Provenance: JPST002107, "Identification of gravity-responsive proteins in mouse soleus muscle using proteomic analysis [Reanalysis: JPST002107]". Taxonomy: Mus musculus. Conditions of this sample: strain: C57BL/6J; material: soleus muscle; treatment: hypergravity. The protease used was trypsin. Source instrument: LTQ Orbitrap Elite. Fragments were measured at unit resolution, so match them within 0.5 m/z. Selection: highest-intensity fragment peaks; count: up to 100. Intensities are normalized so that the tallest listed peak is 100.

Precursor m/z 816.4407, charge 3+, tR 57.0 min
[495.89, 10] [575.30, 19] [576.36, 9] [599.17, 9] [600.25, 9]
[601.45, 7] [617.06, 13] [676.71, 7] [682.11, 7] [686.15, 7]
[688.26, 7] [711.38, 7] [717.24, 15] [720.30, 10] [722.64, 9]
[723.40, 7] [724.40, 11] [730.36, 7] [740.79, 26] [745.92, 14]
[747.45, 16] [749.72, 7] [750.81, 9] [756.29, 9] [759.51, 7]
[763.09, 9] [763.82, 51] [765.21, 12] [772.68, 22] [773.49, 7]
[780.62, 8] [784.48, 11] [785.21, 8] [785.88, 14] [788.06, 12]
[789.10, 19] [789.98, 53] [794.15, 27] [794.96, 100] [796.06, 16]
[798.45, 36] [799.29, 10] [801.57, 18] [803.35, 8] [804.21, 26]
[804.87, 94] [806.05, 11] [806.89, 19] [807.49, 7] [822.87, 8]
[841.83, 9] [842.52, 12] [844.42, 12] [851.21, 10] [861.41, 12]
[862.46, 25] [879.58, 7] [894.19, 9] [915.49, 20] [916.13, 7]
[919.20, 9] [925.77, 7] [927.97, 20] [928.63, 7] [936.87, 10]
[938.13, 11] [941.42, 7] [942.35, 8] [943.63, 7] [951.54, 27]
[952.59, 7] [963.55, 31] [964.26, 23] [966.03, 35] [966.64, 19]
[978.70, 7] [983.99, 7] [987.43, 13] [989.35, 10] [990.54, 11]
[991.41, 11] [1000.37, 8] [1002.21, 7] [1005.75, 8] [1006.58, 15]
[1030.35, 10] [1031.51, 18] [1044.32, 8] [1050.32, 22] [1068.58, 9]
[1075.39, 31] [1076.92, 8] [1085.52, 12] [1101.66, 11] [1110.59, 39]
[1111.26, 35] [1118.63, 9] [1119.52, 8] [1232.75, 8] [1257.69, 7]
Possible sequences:
1) QVASMTK[Carboxymethyl]PTTIIEKNGDTITIK - 0.70
Neutral mass: 2446.300 Da
Peak identities:
mz,ion
1110.59,y_20^2
966.03,y_17^2
1075.39,y_19^2
794.15,b_14^2
804.21,b_7
915.49,y_16^2
575.30,y_5
1031.51,y_18^2
747.45,y_7
987.43,b_18^2
861.41,y_8
1085.52,b_10-H2O or b_20-H2O^2
936.87,b_17^2
989.35,y_9
851.21,b_15^2
1118.63,y_10
576.36,y_5 13C
1044.32,b_19^2
879.58,b_16^2